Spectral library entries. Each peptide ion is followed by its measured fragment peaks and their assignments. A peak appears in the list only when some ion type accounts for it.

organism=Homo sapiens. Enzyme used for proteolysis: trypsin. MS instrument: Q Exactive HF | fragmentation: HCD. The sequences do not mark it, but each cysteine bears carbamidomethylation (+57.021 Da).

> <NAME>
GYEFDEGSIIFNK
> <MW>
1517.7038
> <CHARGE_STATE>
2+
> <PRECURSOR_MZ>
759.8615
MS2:
mz:102.055 int:7.42 = imm(E); mz:120.081 int:27.73 = imm(F); mz:129.103 int:27.42 = y1-H2O; mz:136.076 int:46.97 = imm(Y); mz:147.113 int:13.55 = y1;
mz:193.097 int:100.00 = a2; mz:221.092 int:46.53 = b2; mz:244.130 int:4.05 = y2-NH3; mz:261.156 int:18.47 = y2; mz:263.102 int:5.07 = internal FD;
mz:293.114 int:4.16 = internal YE; mz:302.098 int:5.80 = internal DEG; mz:350.135 int:6.70 = b3; mz:408.223 int:33.40 = y3; mz:521.309 int:15.19 = y4;
mz:1022.518 int:6.15 = y9
Confidence: confident